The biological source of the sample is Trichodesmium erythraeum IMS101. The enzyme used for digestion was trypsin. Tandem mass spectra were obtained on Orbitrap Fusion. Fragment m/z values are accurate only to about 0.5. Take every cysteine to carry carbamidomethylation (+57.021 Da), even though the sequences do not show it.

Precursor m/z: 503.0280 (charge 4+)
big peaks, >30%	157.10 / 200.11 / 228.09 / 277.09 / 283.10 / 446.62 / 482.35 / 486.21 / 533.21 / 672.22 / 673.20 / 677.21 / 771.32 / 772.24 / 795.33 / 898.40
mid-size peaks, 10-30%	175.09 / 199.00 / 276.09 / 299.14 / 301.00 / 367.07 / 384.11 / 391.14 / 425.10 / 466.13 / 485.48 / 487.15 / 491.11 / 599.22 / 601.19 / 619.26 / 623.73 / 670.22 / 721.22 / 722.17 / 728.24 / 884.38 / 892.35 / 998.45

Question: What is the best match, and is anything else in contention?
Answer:
1) IKELDEVAINIVADTHTK (prob. 0.99)

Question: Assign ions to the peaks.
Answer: 301.00 [y(5)^2]; 367.07 [y(3)-H2O]; 466.13 [b(4)-H2O]; 486.21 [y(4)]; 599.22 [b(5)]; 601.19 [y(5)]; 672.22 [y(6)]; 673.20 [y(6) iso1]; 728.24 [b(6)]; 771.32 [y(7)]; 772.24 [y(7) iso1]; 884.38 [y(8)]; 898.40 [b(8)]; 998.45 [y(9)]

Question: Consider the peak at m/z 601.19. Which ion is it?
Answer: The peak at m/z 601.19 is y(5): the last 5 residues (DTHTK), charge 1+.